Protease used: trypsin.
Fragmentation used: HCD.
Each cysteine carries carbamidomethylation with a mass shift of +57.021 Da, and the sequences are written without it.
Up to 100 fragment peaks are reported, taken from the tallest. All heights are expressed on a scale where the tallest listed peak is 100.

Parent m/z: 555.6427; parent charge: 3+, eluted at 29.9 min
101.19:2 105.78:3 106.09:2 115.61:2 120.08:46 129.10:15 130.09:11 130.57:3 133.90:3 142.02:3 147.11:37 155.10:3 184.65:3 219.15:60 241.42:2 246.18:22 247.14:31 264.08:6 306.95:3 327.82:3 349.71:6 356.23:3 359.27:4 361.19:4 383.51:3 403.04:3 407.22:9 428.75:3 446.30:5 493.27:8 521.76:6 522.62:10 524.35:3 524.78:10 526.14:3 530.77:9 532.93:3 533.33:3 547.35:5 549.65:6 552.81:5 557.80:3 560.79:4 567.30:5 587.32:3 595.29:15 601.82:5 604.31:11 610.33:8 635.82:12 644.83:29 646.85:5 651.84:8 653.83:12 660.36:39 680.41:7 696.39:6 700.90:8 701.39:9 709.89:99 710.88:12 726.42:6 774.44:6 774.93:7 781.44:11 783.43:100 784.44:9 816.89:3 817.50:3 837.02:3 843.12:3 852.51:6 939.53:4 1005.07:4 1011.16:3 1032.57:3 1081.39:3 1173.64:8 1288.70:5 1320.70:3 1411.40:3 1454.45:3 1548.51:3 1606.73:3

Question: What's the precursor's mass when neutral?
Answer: That works out to 1663.906 Da: (m/z − 1.00728) × 3.

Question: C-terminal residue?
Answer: Lysine, symbol K.

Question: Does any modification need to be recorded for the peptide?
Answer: No, none to report.

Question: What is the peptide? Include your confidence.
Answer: VFVSRHSATFSSIVK (0.99)

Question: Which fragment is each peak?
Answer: 120.08 -> imm. F, 129.10 -> y1-18, 130.09 -> y1-17, 147.11 -> y1, 219.15 -> a2, 246.18 -> y2, 247.14 -> b2, 359.27 -> y3, 407.22 -> b7^2+, 446.30 -> y4, 493.27 -> b9^2+, 522.62 -> y14^3+, 533.33 -> y5, 549.65 -> p-18^3+, 557.80 -> b10-18^2+, 644.83 -> b12-18^2+, 651.84 -> y12-17^2+, 653.83 -> b12^2+, 660.36 -> y12^2+, 700.90 -> y13-18^2+, 709.89 -> y13^2+, 781.44 -> y7, 783.43 -> y14^2+, 939.53 -> y9